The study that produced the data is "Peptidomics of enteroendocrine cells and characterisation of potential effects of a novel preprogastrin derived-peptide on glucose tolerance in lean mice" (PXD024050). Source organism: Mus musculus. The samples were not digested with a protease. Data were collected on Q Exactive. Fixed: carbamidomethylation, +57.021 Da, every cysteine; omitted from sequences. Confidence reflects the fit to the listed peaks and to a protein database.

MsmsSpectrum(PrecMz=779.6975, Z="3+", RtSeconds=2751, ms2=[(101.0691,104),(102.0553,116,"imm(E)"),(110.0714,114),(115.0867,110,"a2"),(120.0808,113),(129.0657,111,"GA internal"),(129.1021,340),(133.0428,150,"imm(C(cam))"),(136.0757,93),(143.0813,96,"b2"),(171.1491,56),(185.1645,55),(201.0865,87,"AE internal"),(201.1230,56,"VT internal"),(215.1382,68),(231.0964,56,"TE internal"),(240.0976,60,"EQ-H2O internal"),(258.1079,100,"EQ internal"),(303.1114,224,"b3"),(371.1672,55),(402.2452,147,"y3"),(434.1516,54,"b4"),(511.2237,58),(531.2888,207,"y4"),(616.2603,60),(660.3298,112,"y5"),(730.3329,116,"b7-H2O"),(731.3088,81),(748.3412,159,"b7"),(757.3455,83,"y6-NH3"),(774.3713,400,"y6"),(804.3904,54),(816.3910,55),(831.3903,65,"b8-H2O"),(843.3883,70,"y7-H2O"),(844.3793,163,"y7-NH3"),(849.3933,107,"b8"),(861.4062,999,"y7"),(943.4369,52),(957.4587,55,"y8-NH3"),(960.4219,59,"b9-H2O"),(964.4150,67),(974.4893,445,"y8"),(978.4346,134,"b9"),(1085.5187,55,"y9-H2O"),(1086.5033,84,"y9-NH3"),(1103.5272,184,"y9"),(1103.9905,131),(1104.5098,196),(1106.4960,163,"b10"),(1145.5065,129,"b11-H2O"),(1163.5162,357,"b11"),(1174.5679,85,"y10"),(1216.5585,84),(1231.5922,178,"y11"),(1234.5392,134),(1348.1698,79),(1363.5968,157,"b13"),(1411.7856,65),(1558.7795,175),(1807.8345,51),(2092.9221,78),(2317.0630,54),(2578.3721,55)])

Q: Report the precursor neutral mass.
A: From (m/z − 1.00728) × 3 we get 2336.071 Da.

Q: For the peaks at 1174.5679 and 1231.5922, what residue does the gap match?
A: The residue matching the gap of 57.0243 is glycine (G), residue mass 57.0215.

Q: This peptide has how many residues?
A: Residue count: 21.

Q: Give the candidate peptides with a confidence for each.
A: AACMKSVTEQGAELSNEERNL
Estimated probability: 99%

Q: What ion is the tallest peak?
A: That peak, m/z 861.4062, is y7: the last 7 residues (SNEERNL), charge 1+.

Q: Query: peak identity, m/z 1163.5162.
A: That's b11 at m/z 1163.5162, in other words the first 11 residues (AACMKSVTEQG), charge 1+.